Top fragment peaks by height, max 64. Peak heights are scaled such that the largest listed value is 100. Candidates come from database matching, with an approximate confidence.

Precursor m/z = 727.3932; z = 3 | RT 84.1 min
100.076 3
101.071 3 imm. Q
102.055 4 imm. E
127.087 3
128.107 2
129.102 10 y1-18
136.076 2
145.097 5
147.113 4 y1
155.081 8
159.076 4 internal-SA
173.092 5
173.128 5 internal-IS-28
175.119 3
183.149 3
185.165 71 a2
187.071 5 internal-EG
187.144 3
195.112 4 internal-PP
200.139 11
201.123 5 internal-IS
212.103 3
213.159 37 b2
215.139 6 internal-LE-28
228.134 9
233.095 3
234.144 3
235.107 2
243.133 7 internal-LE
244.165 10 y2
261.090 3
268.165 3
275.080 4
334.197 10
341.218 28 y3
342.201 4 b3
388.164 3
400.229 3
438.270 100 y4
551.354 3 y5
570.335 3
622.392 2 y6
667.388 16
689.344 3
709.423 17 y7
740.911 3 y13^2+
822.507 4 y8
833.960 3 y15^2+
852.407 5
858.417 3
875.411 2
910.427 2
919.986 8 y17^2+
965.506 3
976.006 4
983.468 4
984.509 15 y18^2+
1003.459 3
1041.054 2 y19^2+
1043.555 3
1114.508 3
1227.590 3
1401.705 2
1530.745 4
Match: VLEGDSVKLEC(+57.02)QISAIPPPK
Reliability: very high
Mods: carbamidomethylation on C11; Monoisotopic mass: 2179.1559 Da; Error: +0.9 ppm; Explained intensity: 70%; Stretches of unproven order: G4-D5, S6-V7, K8-Q12

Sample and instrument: Sample: Homo sapiens. Sample conditions: method: strong cation exchange fractionation; extract: strong cation exchange peptide fraction; fraction: SCX fraction 4. Enzyme: trypsin. Note that fragmentation was by HCD.